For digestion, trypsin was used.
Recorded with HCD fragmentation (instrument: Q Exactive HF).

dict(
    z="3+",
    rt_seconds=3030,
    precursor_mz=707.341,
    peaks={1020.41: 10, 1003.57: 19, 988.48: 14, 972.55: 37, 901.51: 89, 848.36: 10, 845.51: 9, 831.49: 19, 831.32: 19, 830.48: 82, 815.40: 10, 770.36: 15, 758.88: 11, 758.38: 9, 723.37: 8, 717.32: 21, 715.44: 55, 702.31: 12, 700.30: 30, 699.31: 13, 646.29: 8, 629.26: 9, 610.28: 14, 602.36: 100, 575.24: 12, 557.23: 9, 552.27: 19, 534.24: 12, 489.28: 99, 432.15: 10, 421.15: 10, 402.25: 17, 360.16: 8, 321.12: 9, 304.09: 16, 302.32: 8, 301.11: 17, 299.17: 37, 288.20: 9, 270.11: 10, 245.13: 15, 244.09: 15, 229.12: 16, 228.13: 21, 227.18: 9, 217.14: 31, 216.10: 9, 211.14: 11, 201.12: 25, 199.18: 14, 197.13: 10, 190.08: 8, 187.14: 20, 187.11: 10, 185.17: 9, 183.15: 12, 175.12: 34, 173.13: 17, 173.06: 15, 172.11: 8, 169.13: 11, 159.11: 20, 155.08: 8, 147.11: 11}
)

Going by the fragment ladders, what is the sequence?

The precursor, m/z 707.341 with charge state 3+, has neutral mass 2119.001 Da.

y ladder, starting at 19.018 for water plus a proton, read from the C-terminus:
y1 175.12: +156.10 = R
y2 288.20: +113.08 = L/I
y3 402.25: +114.05 = N
y4 489.28: +87.03 = S
y5 602.36: +113.08 = L/I
y6 715.44: +113.08 = L/I
y7 830.48: +115.04 = D
y8 901.51: +71.03 = A
y9 972.55: +71.04 = A
Going from the last y ion to the whole peptide (MH+): 1147.46 = a stretch of undetermined residues

From a start of one proton (1.007), the b ions read from the N-terminal end:
b2 245.13: +244.12 = a gap that fits F + P, or L/I + M (order open)
b3 360.16: +115.03 = D
b5 575.24: +215.08 = a gap that fits N + T, or Q + S (order open)
b6 646.29: +71.05 = A
b7 717.32: +71.03 = A
b8 848.36: +131.04 = M
b10 1020.41: +172.05 = a gap that fits D + G (order open)

b 1020.41 plus y 972.55 differs from the neutral mass plus two protons by 128.06 = Q

Partial sequence: [244.12]D[215.08]AAM[172.05]QAADLLSNLR. L = Leu or Ile.

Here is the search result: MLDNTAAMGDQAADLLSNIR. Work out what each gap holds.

- ML: calculated 244.125, observed 244.12
- NT: calculated 215.091, observed 215.08
- GD: calculated 172.048, observed 172.05
The whole peptide comes to 2119.004 Da, against 2119.001 measured.

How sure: firm, 99%
Fragment ions: 602.36: y5 | 489.28: y4 | 901.51: y8 | 830.48: y7 | 715.44: y6 | 972.55: y9 | 175.12: y1 | 217.14: a2 | 700.30: b7-NH3 | 201.12: int LS | 717.32: b7 | 228.13: int NI | 301.11: int GDQ | 173.13: int LS-CO | 402.25: y3 | 229.12: int LD | 304.09: int MGD | 245.13: b2 | 244.09: int DQ | 173.06: int GD | 199.18: int LL-CO | 699.31: b7-H2O | 575.24: b5 | 848.36: b8 | 432.15: int MGDQ | 815.40: y16-NH3 2+ | 1020.41: b10 | 557.23: b5-H2O | 227.18: int LL | 629.26: b6-NH3 | 288.20: y2 | 216.10: int NT | 360.16: b3 | 646.29: b6